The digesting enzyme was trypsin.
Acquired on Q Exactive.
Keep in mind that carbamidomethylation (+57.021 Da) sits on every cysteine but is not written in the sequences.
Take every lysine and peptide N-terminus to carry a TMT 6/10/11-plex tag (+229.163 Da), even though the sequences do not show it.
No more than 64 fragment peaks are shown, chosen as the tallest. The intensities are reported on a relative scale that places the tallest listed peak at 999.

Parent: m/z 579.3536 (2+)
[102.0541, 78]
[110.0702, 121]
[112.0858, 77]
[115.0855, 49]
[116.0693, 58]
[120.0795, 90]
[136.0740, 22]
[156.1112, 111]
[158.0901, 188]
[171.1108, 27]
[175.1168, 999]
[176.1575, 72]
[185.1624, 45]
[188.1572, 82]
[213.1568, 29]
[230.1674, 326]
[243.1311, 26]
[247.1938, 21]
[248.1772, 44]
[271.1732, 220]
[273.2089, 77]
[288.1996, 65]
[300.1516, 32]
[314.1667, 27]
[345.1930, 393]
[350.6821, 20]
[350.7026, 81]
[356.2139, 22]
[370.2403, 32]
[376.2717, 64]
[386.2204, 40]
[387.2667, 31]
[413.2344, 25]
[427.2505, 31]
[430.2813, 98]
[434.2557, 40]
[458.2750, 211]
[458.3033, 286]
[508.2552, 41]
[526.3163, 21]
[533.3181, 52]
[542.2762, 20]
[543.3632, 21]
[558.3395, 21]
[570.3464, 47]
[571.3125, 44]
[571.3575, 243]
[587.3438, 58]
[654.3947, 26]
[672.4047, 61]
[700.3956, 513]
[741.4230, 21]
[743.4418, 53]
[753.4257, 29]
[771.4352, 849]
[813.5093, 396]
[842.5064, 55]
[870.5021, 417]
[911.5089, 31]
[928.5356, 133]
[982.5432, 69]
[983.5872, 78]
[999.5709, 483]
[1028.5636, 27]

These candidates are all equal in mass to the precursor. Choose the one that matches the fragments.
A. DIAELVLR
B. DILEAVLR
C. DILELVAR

The answer is B.

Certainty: 99%
What each peak is:
- y(1), 175.1168
- y(2), 288.1996
- y(3), 387.2667
- y(4), 458.3033
- y(5), 587.3438
- y(7), 813.5093
- b(1), 345.1930
- b(2), 458.2750
- b(3), 571.3575
- b(4), 700.3956
- b(5), 771.4352
- b(6), 870.5021
- b(7), 983.5872
- y(1)-NH3, 158.0901
- y(2)-NH3, 271.1732
- y(3)-NH3, 370.2403
- b(5)-H2O, 753.4257
- a(2), 430.2813
- a(3), 543.3632
- a(4), 672.4047
- a(5), 743.4418
- a(6), 842.5064
- precursor-H2O++, 570.3464
- int. AV, 171.1108
- int. VL-CO, 185.1624
- int. VL, 213.1568
- int. LE, 243.1311
- int. EAV, 300.1516
- int. LEA, 314.1667
- int. ILE, 356.2139
- int. LEAV, 413.2344
- int. ILEA, 427.2505
- Imm-E, 102.0541
- Imm-R-NH3, 112.0858
- tag ion, 230.1674